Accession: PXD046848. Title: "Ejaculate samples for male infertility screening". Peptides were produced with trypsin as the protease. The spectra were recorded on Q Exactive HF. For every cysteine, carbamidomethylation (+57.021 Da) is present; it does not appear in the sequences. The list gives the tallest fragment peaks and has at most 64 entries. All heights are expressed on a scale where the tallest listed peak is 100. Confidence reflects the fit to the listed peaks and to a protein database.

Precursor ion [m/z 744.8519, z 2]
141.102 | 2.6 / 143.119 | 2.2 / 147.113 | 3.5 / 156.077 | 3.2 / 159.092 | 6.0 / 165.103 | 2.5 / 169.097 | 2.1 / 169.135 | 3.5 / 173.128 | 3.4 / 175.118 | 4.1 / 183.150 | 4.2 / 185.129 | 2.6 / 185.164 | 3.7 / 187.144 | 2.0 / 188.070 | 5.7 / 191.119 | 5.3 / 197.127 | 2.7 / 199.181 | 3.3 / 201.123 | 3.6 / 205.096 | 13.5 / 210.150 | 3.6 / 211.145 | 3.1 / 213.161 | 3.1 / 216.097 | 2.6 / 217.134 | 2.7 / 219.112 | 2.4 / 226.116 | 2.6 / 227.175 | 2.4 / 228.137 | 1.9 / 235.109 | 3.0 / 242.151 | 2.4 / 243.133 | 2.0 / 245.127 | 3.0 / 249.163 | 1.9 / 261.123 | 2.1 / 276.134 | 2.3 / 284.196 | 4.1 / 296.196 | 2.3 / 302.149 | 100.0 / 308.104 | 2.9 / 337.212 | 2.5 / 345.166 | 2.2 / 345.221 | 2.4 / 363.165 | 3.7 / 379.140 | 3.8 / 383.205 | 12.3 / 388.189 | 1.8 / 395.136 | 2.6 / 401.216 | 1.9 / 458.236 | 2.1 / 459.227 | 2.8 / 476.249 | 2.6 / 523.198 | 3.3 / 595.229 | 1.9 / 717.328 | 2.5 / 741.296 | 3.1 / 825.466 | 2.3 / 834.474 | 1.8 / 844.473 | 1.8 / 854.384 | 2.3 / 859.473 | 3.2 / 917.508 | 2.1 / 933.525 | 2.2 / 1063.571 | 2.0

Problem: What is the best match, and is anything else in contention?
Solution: AFCSFQIYAVPW
Match confidence: 99%

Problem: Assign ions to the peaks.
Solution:
302.149 → y2
205.096 → y1
383.205 → y3-18
159.092 → W immonium
191.119 → a2
379.140 → b3
363.165 → int SFQ
169.135 → int VP-28
523.198 → int CSFQ
741.296 → b6
235.109 → int SF
308.104 → int FC
197.127 → int VP
476.249 → int SFQI
395.136 → int FCS
242.151 → int QI
219.112 → b2
276.134 → int FQ
854.384 → b7
595.229 → b5-18
401.216 → y3

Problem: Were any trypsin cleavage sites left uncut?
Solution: There are none.

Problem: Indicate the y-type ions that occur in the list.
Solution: y1, y2 and y3.

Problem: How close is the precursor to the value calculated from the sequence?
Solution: theoretical_mz=744.8527; error=-1.0 ppm.

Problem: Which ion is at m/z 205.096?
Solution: You are looking at y1 at m/z 205.096, which corresponds to the last residue (W), charge 1+.